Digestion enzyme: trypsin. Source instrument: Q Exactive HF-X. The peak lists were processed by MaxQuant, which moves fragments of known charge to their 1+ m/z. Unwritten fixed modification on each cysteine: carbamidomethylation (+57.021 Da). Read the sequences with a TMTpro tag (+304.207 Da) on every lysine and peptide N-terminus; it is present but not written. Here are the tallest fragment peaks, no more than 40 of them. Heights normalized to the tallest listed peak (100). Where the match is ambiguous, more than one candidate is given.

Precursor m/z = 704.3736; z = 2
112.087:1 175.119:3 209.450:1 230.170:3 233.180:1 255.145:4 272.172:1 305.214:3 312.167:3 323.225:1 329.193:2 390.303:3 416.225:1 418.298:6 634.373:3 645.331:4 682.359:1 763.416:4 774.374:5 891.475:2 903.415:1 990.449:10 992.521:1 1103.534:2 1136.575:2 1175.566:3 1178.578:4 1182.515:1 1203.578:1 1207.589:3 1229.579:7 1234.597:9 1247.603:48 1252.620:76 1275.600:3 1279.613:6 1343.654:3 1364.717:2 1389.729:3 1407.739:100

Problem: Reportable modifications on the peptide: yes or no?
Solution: The answer is no.

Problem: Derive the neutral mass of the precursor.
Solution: 1406.733 Da, where the mass equals 2 times (m/z − 1.00728).

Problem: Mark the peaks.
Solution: 175.119 (y1 +R), 272.172 (y2 +P), 329.193 (y3 +G), 416.225 (y4 +S), 645.331 (y6 +QT), 774.374 (y7 +E), 903.415 (y8 +E), 990.449 (y9 +S), 418.298 (b1 +I), 634.373 (b3 +SE), 763.416 (b4 +E), 891.475 (b5 +Q), 992.521 (b6 +T), 1136.575 (b8 +SG), 255.145 (y2-17), 312.167 (y3-17), 390.303 (a1), 1407.739 (prec), 112.087 (immonium R-17), 305.214 (whole tag)

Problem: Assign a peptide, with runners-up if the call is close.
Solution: ISEEQTSGPR
Match probability: 99%